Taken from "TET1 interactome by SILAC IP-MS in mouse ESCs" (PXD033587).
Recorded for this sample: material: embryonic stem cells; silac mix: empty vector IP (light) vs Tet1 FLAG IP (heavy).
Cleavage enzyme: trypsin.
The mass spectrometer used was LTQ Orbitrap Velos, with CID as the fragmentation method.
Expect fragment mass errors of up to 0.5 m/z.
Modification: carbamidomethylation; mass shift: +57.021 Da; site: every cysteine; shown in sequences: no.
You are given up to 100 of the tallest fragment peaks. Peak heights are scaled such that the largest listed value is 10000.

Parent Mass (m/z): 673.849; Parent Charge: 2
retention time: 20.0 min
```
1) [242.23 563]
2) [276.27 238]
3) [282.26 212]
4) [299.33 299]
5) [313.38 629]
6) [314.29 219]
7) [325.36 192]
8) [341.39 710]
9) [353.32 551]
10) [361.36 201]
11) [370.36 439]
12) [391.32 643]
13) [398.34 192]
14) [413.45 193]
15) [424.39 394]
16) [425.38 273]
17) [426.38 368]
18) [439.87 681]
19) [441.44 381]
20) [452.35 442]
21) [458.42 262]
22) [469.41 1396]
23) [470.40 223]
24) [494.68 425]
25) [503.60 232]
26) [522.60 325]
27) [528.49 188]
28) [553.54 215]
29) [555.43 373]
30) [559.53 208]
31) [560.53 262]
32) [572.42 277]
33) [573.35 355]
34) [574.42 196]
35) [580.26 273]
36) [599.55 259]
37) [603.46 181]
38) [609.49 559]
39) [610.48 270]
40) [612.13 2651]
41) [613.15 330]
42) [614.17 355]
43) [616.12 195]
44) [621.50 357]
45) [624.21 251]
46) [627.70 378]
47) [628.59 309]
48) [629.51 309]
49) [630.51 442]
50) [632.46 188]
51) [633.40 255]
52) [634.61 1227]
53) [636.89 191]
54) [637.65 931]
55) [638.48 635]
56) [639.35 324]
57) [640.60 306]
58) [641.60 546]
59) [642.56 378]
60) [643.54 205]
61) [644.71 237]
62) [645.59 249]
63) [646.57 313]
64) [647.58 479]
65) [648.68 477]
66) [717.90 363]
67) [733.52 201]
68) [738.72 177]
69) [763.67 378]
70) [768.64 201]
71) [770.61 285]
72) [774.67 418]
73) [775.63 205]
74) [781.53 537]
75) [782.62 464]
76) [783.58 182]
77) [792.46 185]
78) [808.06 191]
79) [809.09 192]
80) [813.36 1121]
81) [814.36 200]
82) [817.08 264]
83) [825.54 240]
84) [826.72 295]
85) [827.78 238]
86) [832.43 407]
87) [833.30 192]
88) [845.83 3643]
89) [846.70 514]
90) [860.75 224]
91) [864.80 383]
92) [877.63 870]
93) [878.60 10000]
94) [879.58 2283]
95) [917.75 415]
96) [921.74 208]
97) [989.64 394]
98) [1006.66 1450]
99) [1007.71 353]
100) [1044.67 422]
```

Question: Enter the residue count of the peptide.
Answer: A total of 13 residues.

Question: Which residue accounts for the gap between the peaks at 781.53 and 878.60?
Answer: A residue mass of 97.05, that of proline (P), matches the observed gap of 97.07.

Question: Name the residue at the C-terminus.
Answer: R, that is, arginine.

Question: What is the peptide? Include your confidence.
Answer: VAAVQPPEEGPSR[Label:13C(6)15N(4)]
Assignment confidence: 99%

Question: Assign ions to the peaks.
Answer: 242.23 -> b3; 313.38 -> a4; 341.39 -> b4; 426.38 -> y4; 441.44 -> a5; 452.35 -> b5-NH3; 469.41 -> b5; 470.40 -> b5 isotope; 555.43 -> y5; 645.59 -> b7-H2O; 646.57 -> b7-NH3; 781.53 -> y7; 878.60 -> y8; 879.58 -> y8 isotope; 989.64 -> y9-NH3; 1006.66 -> y9; 1007.71 -> y9 isotope

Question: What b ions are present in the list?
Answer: b3, b4 and b5.

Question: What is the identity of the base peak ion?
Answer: Assignment for m/z 878.60: y8, i.e. the last 8 residues (PPEEGPSR), charge 1+.

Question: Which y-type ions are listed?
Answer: y4, y5, y7, y8 and y9.